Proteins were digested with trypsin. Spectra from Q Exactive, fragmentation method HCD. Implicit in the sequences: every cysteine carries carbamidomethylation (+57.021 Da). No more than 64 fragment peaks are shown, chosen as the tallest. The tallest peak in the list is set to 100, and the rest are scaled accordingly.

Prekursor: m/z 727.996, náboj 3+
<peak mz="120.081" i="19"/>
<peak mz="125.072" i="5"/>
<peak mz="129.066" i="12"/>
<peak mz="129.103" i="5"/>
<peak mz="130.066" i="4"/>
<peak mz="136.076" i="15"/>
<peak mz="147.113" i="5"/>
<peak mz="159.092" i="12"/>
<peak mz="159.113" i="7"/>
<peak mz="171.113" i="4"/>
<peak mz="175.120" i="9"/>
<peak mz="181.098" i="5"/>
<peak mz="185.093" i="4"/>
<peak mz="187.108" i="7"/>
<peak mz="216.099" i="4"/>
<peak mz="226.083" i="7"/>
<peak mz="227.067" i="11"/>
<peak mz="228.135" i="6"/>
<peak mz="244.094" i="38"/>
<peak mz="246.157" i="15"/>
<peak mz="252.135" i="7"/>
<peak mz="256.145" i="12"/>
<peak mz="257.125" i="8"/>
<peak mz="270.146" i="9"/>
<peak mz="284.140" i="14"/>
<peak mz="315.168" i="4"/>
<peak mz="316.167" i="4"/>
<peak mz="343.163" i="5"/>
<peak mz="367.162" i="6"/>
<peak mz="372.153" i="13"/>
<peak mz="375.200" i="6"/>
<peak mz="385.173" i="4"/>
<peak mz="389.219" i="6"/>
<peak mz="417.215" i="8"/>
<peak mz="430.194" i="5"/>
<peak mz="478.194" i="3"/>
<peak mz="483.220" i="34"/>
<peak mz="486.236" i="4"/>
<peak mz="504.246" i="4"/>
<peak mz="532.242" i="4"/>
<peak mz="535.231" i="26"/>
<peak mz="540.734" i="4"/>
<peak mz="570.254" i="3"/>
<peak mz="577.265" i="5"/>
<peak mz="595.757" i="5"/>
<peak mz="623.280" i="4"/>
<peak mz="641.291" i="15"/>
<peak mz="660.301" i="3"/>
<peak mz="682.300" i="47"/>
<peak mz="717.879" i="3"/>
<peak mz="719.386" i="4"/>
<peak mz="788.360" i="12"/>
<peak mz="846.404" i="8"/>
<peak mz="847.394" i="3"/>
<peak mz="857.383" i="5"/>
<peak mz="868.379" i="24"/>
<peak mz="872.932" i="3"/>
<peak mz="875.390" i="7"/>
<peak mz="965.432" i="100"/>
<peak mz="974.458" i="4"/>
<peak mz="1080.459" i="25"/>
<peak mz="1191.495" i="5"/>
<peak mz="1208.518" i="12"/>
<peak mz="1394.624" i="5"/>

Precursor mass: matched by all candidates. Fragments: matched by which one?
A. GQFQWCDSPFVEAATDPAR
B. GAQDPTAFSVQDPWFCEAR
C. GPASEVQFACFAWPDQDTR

B - GAQDPTAFSVQDPWFCEAR.

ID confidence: 0.99
Matched peaks:
  120.081 immonium F
  129.066 b2+
  159.092 immonium W
  159.113 int. SV-CO
  175.120 y1+
  187.108 int. SV
  216.099 int. QD-CO
  228.135 int. VQ
  244.094 int. QD
  246.157 y2+
  252.135 int. PTA-H2O
  256.145 int. PW-CO
  257.125 b3+
  270.146 int. PTA
  284.140 int. PW
  315.168 int. SVQ
  343.163 int. VQD
  372.153 b4+
  375.200 y3+
  385.173 int. DPTA
  417.215 int. PTAF
  430.194 int. SVQD
  483.220 y7++
  504.246 int. PTAFS
  535.231 y4+
  540.734 y8++
  570.254 b6+
  595.757 y9-H2O++
  623.280 b7-H2O+
  641.291 b7+
  682.300 y5+
  788.360 b8+
  847.394 a9+
  857.383 y14++
  868.379 y6+
  875.390 b9+
  965.432 y7+
  974.458 b10+
  1080.459 y8+
  1191.495 y9-NH3+
  1208.518 y9+
  1394.624 y11+